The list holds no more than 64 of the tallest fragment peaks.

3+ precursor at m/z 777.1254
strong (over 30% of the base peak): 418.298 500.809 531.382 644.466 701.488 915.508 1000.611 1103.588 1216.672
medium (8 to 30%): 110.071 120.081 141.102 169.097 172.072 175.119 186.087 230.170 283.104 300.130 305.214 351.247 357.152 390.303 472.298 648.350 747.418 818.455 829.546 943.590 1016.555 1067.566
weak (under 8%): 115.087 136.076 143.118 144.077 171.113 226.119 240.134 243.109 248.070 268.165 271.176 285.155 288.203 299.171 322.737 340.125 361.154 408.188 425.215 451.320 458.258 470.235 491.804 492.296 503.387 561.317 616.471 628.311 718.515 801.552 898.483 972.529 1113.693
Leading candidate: [+304.2071]-LIIGQNGILSTPAVSC[+57.0215]IIR
Reliability: 99%
PTMs: a TMTpro tag on the N-terminus and carbamidomethylation on C16 | Mass error: +0.9 ppm | Matched intensity: 77% | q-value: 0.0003 | Observed mass: 2328.354 Da
Peak labels: 141.102 internal PA-CO; 143.118 internal IG-CO; 144.077 internal NG-CO; 169.097 internal PA; 171.113 internal IG; 172.072 internal NG; 175.119 y(1); 186.087 internal GQ; 243.109 internal QN; 248.070 internal SC[+57.0215]; 268.165 internal PAV; 271.176 y(2)-NH3; 285.155 internal NGI; 288.203 y(2); 299.171 internal IGQ; 300.130 internal GQN; 305.214 tag ion; 357.152 internal GQNG; 361.154 internal SC[+57.0215]I; 390.303 a(1); 418.298 b(1); 458.258 y(8)++; 503.387 a(2); 531.382 b(2); 561.317 y(4); 616.471 a(3); 628.311 internal PAVSC[+57.0215]I; 644.466 b(3); 648.350 y(5); 701.488 b(4); 747.418 y(6); 801.552 a(5); 818.455 y(7); 829.546 b(5); 898.483 y(8)-NH3; 915.508 y(8); 943.590 b(6); 1000.611 b(7); 1016.555 y(9); 1103.588 y(10); 1113.693 b(8); 1216.672 y(11)

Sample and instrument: Sampled organism(s): Homo sapiens. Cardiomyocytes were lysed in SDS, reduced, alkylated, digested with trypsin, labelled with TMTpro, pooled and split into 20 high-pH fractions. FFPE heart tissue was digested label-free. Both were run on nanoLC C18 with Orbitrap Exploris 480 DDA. The enzyme used for digestion was trypsin. Fragmentation by HCD; spectra measured on Orbitrap Exploris 480.